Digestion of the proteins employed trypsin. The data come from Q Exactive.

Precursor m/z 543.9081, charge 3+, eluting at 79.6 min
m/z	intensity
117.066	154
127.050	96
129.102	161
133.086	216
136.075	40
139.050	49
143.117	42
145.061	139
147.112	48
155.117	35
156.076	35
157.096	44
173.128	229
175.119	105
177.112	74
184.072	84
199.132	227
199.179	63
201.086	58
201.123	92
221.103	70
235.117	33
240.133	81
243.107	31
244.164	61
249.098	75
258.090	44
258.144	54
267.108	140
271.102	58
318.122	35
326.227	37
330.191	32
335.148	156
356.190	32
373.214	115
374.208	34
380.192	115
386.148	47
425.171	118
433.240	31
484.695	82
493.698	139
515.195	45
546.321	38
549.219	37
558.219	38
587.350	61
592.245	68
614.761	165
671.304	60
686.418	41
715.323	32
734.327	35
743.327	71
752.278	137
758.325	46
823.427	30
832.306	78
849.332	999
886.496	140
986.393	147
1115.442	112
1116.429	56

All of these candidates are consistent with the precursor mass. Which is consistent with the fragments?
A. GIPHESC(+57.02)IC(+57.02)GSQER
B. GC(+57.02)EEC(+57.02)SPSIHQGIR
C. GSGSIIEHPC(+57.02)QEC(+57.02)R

C
b and y ions matched in the spectrum: 1 for A, 1 for B and 14 for C.

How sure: 0.99
Fragment matches: a2 (117.066), b2-H2O (127.050), b2 (145.061), internal SI-CO (173.128), y1 (175.119), b3-H2O (184.072), internal SI (201.123), internal HP (235.117), internal GSI-H2O (240.133), internal EH-H2O (249.098), internal PC(+57.02) (258.090), internal GSI (258.144), internal EH (267.108), b4-H2O (271.102), y2-NH3 (318.122), y2 (335.148), internal IEH (380.192), internal PC(+57.02)Q (386.148), y6++ (425.171), y7-H2O++ (484.695), y7++ (493.698), y8-H2O++ (549.219), y8++ (558.219), y4 (592.245), y9++ (614.761), y10++ (671.304), y12-H2O++ (734.327), y12++ (743.327), y5 (752.278), y6-NH3 (832.306), y6 (849.332), y7 (986.393), y8 (1115.442)